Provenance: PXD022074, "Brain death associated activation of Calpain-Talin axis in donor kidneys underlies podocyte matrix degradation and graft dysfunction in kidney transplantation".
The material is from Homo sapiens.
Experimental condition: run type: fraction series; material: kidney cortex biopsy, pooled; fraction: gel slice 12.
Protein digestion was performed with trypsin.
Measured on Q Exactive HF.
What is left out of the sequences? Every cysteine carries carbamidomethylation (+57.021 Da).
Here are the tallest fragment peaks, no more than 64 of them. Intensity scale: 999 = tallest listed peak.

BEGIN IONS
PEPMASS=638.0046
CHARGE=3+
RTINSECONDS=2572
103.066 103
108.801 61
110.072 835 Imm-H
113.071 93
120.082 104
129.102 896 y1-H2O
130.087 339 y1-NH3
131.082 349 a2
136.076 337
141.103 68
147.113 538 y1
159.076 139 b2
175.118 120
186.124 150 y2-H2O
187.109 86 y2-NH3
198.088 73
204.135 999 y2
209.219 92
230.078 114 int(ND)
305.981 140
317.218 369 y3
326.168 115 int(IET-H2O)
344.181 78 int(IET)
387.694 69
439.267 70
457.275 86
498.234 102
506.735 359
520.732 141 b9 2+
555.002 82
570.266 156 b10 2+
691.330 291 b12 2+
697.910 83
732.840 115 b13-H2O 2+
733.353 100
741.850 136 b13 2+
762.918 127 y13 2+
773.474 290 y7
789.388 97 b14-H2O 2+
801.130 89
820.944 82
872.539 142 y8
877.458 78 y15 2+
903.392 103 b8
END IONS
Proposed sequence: GTNDMKQQHVIETLIGK
Confidence: 99%
Elemental formula: C81H138N24O27S | Calculated mass: 1910.9884 Da | Precursor mass error: +1.9 ppm | Bond coverage: 10 of 16 | Observed mass: 1910.992 Da